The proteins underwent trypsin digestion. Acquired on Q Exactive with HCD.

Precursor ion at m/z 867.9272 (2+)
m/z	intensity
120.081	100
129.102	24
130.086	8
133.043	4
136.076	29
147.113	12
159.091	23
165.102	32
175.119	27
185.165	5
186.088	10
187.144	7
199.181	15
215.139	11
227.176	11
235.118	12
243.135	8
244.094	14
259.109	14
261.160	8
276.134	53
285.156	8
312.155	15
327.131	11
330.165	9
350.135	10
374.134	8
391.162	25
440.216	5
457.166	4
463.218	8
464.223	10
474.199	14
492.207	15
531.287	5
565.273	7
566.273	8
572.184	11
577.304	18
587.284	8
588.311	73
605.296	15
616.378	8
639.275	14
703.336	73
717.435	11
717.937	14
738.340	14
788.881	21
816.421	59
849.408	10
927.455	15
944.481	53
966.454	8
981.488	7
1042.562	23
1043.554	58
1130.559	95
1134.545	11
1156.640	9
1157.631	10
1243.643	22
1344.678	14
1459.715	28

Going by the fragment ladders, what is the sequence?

The neutral mass calculated from the precursor m/z 867.9272 and charge 2+ is 1733.840 Da.

Series: y; read from: C-terminus; start: water plus a proton (19.018):
y1 175.119: +156.101 = R
y 531.287: +356.168 = an open gap
y 588.311: +57.024 = G
y 703.336: +115.025 = maybe D
y 816.421: +113.085 = L/I
y 944.481: +128.060 = Q
y 1130.559: +186.078 = W
y 1243.643: +113.084 = L/I
y 1459.715: +216.072 = tentatively D + T, or E + S, order unknown
The last y ion falls 275.13 short of MH+, which corresponds to tentatively F + Q, or K + M(+15.99), order unknown

b-ion series, N-terminus onward, starting at 1.007 (a proton):
b2 276.134: +275.127 = tentatively F + Q, or K + M(+15.99), order unknown
b3 391.162: +115.028 = D
b4 492.207: +101.045 = T
b5 605.296: +113.089 = L/I

These steps get as far as <gap 275.127>DTLWQL<gap 115.025>G<gap 356.168>R, leaving the gaps open. Each L may be isoleucine.

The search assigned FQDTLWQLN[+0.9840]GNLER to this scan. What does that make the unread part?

275.127: FQ, 275.127 by calculation
115.025: N[+0.9840], 115.027 by calculation
356.168: NLE, 356.170 by calculation
Its calculated mass is 1733.837 Da, and the precursor gives 1733.840.

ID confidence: confident, 99%
Identified fragments: 175.119 (y1) | 531.287 (y4) | 588.311 (y5) | 703.336 (y6) | 816.421 (y7) | 944.481 (y8) | 1130.559 (y9) | 1243.643 (y10) | 1459.715 (y12) | 276.134 (b2) | 391.162 (b3) | 492.207 (b4) | 605.296 (b5) | 927.455 (y8-NH3) | 259.109 (b2-NH3) | 374.134 (b3-NH3) | 474.199 (b4-H2O) | 587.284 (b5-H2O) | 187.144 (internal-TL-CO) | 215.139 (internal-TL) | 243.135 (internal-LE) | 244.094 (internal-QD) | 285.156 (internal-GNL) | 312.155 (internal-DTL-H2O) | 330.165 (internal-DTL) | 120.081 (immonium F) | 159.091 (immonium W)